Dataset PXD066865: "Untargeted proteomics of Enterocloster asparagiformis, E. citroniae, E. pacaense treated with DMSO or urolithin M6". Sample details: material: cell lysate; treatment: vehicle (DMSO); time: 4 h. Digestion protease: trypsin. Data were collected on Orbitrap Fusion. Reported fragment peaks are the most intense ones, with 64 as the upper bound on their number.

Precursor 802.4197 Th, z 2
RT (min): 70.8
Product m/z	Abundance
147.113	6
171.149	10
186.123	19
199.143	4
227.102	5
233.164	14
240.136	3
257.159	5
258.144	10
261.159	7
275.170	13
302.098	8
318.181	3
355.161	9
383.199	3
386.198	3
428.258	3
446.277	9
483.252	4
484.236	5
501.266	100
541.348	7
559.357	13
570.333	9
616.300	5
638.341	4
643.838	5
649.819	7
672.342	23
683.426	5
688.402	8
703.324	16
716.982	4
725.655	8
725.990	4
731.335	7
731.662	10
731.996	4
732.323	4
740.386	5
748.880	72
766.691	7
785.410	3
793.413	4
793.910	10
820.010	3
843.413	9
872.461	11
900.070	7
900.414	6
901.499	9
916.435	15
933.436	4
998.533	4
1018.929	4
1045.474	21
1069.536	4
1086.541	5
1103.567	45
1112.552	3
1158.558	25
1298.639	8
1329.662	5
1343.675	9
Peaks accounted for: y1 at 147.11, y2 at 275.17, y4 at 501.27, y5 at 616.30, y6 at 703.32, y8 at 916.44, y9 at 1045.47, y10 at 1158.56, y11(2+) at 643.84, y12 at 1343.68, y12(2+) at 672.34, b2 at 261.16, b3 at 318.18, b4 at 446.28, b5 at 559.36, b6 at 688.40, b8 at 901.50, b10 at 1103.57, b12 at 1329.66, y2-H2O at 257.16, y2-NH3 at 258.14, y3-H2O at 386.20, y4-H2O at 483.25, y4-NH3 at 484.24, b4-H2O at 428.26, b5-H2O at 541.35, b7-NH3 at 785.41, b10-NH3 at 1086.54, a2 at 233.16, precursor-H2O(2+) at 793.41, precursor-NH3(2+) at 793.91, internal-GK at 186.12, internal-PE at 227.10, internal-PEQ at 355.16
Proposed sequence: FLGKLENVSDPEQK (99%)
Theoretical neutral mass: 1602.8253 Da; Precursor error: -0.3 ppm; Matched intensity: 65%; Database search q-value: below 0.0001; From protein: GMP synthase (glutamine-hydrolyzing) (guaA, C0D658)